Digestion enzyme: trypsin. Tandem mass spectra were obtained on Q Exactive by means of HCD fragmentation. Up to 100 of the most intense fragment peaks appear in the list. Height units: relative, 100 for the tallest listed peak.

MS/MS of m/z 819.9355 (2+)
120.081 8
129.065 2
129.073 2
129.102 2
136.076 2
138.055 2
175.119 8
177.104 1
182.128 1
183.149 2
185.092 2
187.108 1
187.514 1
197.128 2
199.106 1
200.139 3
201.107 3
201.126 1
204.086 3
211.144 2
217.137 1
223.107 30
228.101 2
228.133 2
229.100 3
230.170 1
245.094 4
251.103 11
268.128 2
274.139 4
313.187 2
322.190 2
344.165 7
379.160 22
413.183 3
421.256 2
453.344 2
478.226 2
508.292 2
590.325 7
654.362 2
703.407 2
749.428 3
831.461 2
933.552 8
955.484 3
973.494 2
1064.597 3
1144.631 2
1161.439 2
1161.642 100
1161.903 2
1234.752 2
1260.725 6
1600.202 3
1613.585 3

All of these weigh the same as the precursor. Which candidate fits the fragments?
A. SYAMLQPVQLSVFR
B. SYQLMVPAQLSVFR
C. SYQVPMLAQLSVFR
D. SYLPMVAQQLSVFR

C, sequence SYQVPMLAQLSVFR.

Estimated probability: 99%
Labelled peaks:
ion	m/z
imm. F	120.081
imm. Y	136.076
y1	175.119
internal SV	187.108
internal VP	197.128
internal QV-CO	200.139
internal PM-CO	201.107
a2	223.107
internal QV	228.133
internal PM	229.100
b2	251.103
internal LAQ	313.187
y2	322.190
b3	379.160
y3	421.256
b4	478.226
y4	508.292
internal PMLAQL	654.362
y6	749.428
y8	933.552
y9	1064.597
y10-NH3	1144.631
y10	1161.642
y11	1260.725